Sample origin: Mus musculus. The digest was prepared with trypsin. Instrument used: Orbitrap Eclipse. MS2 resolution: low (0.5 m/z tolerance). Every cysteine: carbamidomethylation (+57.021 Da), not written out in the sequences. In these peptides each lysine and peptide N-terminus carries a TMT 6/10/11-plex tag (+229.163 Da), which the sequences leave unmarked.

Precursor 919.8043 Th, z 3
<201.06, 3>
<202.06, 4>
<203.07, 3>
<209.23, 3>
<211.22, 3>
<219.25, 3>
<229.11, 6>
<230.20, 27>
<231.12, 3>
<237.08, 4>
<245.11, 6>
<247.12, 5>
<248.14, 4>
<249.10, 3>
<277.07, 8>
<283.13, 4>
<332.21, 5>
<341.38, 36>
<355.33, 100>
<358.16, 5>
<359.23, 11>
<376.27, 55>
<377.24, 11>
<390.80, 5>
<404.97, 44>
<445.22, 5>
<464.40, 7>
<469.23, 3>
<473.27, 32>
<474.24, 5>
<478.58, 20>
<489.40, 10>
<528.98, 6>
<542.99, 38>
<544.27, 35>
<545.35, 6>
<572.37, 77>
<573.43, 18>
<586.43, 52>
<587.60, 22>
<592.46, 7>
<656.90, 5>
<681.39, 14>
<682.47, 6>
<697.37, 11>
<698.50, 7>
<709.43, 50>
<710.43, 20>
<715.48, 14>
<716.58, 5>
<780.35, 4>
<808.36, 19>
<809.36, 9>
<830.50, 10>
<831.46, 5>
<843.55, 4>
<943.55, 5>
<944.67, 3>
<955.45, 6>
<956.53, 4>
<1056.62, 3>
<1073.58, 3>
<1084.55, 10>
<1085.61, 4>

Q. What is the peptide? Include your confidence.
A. ENVHVFEVEGNSDELDEPIK (confidence 99%)

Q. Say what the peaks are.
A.
b4++ 355.33
b1+ 359.23
y1+ 376.27
y1+ isotope 377.24
b5++ 404.97
a2+ 445.22
b2+ 473.27
b2+ isotope 474.24
b6++ 478.58
y2+ 489.40
b7++ 542.99
a3+ 544.27
b3+ 572.37
b3+ isotope 573.43
y3+ 586.43
y3+ isotope 587.60
b8++ 592.46
b9++ 656.90
a4+ 681.39
y4-H2O+ 697.37
b4+ 709.43
b4+ isotope 710.43
y4+ 715.48
y4+ isotope 716.58
b5+ 808.36
b5+ isotope 809.36
y5+ 830.50
y5+ isotope 831.46
b13++ 843.55
y6+ 943.55
y6+ isotope 944.67
a7+ 1056.62
b7+ 1084.55
b7+ isotope 1085.61

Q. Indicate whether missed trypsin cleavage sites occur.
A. There are none.